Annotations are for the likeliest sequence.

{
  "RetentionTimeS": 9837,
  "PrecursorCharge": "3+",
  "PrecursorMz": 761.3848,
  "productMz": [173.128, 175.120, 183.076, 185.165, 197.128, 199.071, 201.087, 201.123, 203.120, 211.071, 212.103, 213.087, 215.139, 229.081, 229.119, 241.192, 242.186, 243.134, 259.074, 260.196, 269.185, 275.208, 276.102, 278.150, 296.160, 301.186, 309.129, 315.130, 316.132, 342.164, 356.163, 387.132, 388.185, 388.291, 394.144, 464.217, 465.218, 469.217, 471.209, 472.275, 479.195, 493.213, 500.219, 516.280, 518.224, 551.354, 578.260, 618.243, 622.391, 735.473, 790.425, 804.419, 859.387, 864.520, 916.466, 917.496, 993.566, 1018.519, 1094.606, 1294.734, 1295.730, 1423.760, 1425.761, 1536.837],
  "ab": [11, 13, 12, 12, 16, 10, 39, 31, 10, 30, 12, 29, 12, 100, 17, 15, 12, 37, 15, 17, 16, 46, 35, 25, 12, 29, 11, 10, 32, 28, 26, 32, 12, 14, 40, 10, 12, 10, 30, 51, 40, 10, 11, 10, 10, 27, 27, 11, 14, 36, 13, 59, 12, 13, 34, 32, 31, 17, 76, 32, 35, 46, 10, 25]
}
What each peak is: y2 275.208 | y3 388.291 | y4 551.354 | y5 622.391 | y6 735.473 | y7 864.520 | y8 993.566 | y9 1094.606 | y11 1294.734 | y12 1423.760 | y13 1536.837 | b2 229.081 | b3 342.164 | b4 471.209 | b5 618.243 | b7 859.387 | y17-H2O++ 1018.519 | b2-H2O 211.071 | a2 201.087 | internal SL-CO 173.128 | internal LT-H2O 197.128 | internal SL 201.123 | internal LT 215.139 | internal DL 229.119 | internal LK 242.186 | internal LE 243.134 | internal M[Oxidation]Q 276.102 | internal LEM[Oxidation]Q 518.224 | y11 isotope 1295.730
Peptide: [Acetyl]-ADLEM[Oxidation]QIESLTEELAYLKK
Probability correct: 0.85
Next best: n/a
PTMs: acetylation on the N-terminus and oxidation on M5
Molecular formula: C100H164N22O36S
Calculated mass: 2281.1399 Da
Explained intensity: 54%
Cleavages seen: 15 of 18
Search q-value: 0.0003
From protein: Keratin, type I cytoskeletal 10 (KRT10, P13645)
Protein positions: 267-285
Organism: Homo sapiens

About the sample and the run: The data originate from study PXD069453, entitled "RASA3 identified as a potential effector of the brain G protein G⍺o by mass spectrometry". Organism: Mus musculus. The study asks whether activated Gαo directly binds effector proteins in the brain. Gαo complexes were immunopurified from mouse brain lysates pretreated with GDP or GTPγS, with control IgG immunoprecipitations as negative controls, in triplicate, and analysed by LC-MS/MS to find proteins enriched with active Gαo. Experimental condition: material: whole brain lysate immunoprecipitate; treatment: anti-Gαo IP, GDP; dose: 100 µM nucleotide; extract: gel plug in-gel tryptic digest. Peptides were generated by digestion with trypsin. The measurements were made on Q Exactive Plus.